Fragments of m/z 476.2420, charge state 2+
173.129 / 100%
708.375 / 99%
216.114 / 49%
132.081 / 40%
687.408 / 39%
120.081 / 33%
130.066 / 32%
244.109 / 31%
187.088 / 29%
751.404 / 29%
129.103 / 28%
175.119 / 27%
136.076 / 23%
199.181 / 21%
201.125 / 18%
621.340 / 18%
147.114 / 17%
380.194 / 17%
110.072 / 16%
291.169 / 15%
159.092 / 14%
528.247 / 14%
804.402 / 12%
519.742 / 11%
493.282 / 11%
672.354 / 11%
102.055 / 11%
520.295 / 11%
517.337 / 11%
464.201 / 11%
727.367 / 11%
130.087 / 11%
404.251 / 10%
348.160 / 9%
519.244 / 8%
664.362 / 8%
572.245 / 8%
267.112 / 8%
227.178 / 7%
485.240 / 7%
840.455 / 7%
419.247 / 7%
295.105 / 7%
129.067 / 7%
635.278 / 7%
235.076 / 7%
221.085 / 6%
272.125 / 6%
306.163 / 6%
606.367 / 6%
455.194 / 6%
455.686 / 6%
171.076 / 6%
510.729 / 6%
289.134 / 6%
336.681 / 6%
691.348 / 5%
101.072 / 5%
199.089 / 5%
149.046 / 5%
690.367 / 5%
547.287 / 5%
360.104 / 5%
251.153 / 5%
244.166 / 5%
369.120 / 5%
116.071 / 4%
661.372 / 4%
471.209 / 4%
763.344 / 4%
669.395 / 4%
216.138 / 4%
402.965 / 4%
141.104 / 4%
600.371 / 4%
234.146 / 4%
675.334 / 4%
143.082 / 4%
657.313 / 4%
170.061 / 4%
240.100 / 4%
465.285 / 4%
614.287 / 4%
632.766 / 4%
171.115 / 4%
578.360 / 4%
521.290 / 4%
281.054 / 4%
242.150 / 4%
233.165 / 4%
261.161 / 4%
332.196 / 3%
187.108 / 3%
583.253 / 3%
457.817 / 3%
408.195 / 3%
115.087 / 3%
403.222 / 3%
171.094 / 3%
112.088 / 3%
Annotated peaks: [(175.119, "y1"), (306.163, "y2"), (419.247, "y3"), (520.295, "y4"), (621.340, "y5"), (708.375, "y6"), (244.109, "b2"), (289.134, "y2-17"), (690.367, "y6-18"), (691.348, "y6-17"), (216.114, "a2"), (403.222, "internal STTI"), (112.088, "immonium R-17"), (159.092, "immonium W")]
Match: GWSTTIMR
Conf.: 99%
Modifications: none
Calculated mass: 950.4644 Da
Intensity explained: 24%
Protein: Putative mitochondrial carrier protein PET8 (PET8, P38921)
Species: Saccharomyces cerevisiae
Measured neutral mass: 950.469 Da
Order taken from the database: G1-W2

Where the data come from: The sample was prepared from Saccharomyces cerevisiae. Experimental condition: material: mitochondria; genotype: fmp40 deletion; method: Orbitrap Exploris 480, DDA positive mode. Protein cleavage by trypsin. How were the ions fragmented? By HCD.